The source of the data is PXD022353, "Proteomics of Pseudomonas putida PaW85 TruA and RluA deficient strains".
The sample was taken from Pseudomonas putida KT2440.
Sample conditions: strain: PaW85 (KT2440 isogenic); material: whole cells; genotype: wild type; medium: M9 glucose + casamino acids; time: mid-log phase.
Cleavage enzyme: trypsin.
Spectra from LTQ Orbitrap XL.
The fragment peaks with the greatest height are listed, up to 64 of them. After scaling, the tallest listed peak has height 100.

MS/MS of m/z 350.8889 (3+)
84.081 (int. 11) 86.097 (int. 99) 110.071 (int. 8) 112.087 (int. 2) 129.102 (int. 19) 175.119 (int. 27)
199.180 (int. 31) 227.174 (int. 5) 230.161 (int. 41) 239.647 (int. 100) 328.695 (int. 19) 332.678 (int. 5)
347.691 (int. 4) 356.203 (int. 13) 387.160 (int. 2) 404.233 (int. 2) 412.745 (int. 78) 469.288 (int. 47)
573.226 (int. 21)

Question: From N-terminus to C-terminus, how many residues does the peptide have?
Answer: Its length is 8 residues.

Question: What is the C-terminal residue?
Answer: R, that is, arginine.

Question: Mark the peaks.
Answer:
84.08 → imm(K-NH3)
86.10 → imm(L/I)
110.07 → imm(H)
112.09 → imm(R-NH3)
175.12 → y1
199.18 → a2
227.17 → b2
230.16 → y3 2+
347.69 → y5-NH3 2+
356.20 → y5 2+
404.23 → y6-NH3 2+
412.75 → y6 2+
469.29 → y7 2+

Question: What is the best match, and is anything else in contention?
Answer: LLLHDKRR
Match probability: 99%

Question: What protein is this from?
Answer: Maturation enzyme (yciO, Q88EG5), residues 122 to 129.

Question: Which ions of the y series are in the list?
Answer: y1, y3, y5, y6 and y7.